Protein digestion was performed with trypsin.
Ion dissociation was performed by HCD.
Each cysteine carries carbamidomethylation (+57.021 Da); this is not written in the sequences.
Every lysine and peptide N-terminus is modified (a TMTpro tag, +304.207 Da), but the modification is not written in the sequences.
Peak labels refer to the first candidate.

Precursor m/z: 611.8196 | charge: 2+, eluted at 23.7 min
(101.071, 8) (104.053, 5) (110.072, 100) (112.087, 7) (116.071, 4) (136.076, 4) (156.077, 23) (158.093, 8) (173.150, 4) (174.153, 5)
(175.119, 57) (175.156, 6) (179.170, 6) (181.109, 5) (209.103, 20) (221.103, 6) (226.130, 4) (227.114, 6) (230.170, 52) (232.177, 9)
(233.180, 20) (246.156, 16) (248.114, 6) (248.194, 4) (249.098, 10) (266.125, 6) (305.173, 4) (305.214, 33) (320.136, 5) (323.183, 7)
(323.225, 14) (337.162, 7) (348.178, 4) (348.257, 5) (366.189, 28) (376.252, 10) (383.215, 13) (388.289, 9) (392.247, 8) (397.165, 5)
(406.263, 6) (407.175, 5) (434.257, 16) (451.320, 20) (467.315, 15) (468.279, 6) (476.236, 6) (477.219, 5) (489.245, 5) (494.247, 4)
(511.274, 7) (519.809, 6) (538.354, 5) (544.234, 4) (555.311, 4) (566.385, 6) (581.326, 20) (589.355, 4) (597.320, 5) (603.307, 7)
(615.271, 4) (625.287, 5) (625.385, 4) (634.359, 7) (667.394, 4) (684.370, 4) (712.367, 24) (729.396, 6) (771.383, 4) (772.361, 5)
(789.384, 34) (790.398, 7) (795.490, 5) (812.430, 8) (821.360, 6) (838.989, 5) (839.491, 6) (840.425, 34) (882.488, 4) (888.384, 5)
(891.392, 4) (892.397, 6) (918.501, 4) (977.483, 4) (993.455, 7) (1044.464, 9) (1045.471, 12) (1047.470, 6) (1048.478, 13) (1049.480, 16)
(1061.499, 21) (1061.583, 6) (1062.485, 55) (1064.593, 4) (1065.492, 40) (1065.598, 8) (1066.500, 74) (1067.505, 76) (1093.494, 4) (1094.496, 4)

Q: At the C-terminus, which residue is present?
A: Arginine, i.e. R.

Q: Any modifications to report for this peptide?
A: No.

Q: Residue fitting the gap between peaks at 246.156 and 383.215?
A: A gap of 137.059 fits histidine (H), residue mass 137.059.

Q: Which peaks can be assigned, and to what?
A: 175.119 y1 +R, 246.156 y2 +A, 383.215 y3 +H, 511.274 y4 +Q, 789.384 y6 +FM, 434.257 b1 +E, 581.326 b2 +F, 712.367 b3 +M, 840.425 b4 +Q, 977.483 b5 +H, 489.245 b5²⁺, 158.093 y1-NH3, 366.189 y3-NH3, 494.247 y4-NH3, 625.287 y5-NH3, 772.361 y6-NH3, 406.263 a1, 684.370 a3, 812.430 a4, 603.307 precursor-NH3²⁺, 337.162 internal-QHA, 397.165 internal-MQH, 407.175 internal-FMQ, 544.234 internal-FMQH, 101.071 Imm-Q, 104.053 Imm-M, 110.072 Imm-H, 112.087 Imm-R-NH3, 305.214 intact tag

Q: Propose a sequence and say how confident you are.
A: EFMQHAR
Reliability: firm, 99%

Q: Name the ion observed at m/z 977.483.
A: m/z: 977.483 | Ion: b5 | Description: the first 5 residues (EFMQH), charge 1+

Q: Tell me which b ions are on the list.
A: b1, b2, b3, b4 and b5.

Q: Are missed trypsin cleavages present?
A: None present.

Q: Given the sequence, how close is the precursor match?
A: The theoretical m/z is 611.8197, which gives an error of -0.2 ppm.